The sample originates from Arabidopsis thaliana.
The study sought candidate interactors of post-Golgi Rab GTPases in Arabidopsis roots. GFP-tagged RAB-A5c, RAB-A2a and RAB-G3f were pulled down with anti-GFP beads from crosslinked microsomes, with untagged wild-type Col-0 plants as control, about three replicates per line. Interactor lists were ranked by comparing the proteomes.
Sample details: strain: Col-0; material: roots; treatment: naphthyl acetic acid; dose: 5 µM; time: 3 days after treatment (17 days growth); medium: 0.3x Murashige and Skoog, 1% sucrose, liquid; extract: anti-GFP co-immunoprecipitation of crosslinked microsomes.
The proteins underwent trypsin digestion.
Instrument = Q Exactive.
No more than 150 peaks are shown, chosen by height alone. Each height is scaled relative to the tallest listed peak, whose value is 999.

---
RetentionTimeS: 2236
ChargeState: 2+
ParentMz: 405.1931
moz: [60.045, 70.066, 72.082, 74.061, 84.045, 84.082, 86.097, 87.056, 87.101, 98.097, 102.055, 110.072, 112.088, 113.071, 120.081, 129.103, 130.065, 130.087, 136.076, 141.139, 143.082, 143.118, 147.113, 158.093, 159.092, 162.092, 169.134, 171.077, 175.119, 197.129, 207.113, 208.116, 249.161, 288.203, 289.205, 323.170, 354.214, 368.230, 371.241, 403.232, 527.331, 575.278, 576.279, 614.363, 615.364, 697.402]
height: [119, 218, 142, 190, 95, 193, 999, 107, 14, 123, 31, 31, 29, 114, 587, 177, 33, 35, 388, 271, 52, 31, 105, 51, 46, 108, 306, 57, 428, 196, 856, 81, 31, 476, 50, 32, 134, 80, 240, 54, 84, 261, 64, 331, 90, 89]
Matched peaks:
  86.097 imm L/I
  207.113 a2
  120.081 imm F
  288.203 y2
  175.119 y1
  575.278 y5
  60.045 a1
  208.116 a2 13C
  576.279 y5 13C
  403.232 y3
  158.093 y1-NH3
  289.205 y2 13C
  112.088 imm R-NH3
  87.101 imm L/I 13C
Hits:
1. SFGDDLR: 90%
Mods: none | Theoretical neutral mass: 808.3715 Da | Mass error: +0.1 ppm | Matched intensity: 49% | Observed mass: 808.372 Da | Order not shown by the fragments: S1-F2, G3-D4